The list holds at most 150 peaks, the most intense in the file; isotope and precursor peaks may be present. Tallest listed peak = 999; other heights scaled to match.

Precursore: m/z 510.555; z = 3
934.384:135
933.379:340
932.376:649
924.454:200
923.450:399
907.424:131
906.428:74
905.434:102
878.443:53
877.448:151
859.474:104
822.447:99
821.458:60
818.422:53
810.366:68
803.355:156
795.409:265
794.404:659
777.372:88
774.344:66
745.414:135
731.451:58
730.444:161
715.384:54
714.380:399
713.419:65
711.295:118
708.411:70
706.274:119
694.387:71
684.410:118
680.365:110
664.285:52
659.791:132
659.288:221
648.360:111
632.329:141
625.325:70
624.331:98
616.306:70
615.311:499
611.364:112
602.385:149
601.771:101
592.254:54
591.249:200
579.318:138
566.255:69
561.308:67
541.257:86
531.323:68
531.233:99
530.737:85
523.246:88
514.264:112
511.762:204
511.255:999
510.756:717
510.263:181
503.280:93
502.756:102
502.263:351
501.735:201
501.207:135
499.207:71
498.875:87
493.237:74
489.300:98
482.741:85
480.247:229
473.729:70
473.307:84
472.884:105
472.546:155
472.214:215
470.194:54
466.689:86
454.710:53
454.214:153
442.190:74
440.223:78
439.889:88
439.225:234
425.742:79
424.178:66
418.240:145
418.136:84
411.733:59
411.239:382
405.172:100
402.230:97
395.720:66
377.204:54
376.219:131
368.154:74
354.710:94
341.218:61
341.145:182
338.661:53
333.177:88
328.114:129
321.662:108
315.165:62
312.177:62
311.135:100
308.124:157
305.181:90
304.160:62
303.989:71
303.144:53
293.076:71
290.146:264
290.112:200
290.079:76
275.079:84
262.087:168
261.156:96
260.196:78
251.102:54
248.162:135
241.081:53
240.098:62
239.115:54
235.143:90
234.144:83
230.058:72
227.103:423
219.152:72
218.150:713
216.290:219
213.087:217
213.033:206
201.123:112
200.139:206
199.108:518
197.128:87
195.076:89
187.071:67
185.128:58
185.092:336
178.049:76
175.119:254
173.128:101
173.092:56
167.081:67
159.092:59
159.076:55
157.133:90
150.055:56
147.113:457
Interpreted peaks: 175.12 = y1 +R, 290.15 = y2 +D, 405.17 = y3 +D, 591.25 = y4 +W, 706.27 = y5 +D, 932.38 = y7 +PE, 466.69 = y7²⁺, 530.74 = y8²⁺ +K, 566.26 = y9²⁺ +A, 601.77 = y10²⁺ +A, 659.29 = y11²⁺ +D, 472.21 = y12³⁺ +P, 213.09 = b2 +DP, 328.11 = b3 +D, 470.19 = b5 +AA, 195.08 = b2-H2O, 185.09 = a2, 442.19 = a5, 159.09 = immonium W, 472.55 = y12³⁺ M+1, 472.88 = y12³⁺ M+2, 592.25 = y4 M+1, 659.79 = y11²⁺ M+1, 933.38 = y7 M+1, 934.38 = y7 M+2
ID: DPDAAKPEDWDDR (near certain, 99%)
Modified residues: none; Intensity explained: 19%; Protein match: Calreticulin (CALR, P52193); Protein positions: 210-222; Organism: Bos taurus; Order not fixed by the main ion series: P7-E8
Probable co-eluting peptide: C[Carbamidomethyl]EQLLASAK (2+), giving 147.11 = y1, 218.15 = y2, 290.08 = b2, 305.18 = y3, 376.22 = y4, 418.14 = b3, 489.30 = y5, 602.39 = y6, 730.44 = y7

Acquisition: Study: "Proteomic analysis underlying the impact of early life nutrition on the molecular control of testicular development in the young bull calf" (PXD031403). The sample was taken from Bos taurus. Sample details: material: testes parenchyma. The proteins underwent trypsin digestion. The fragmentation method was HCD, and the measurements were made on Q Exactive.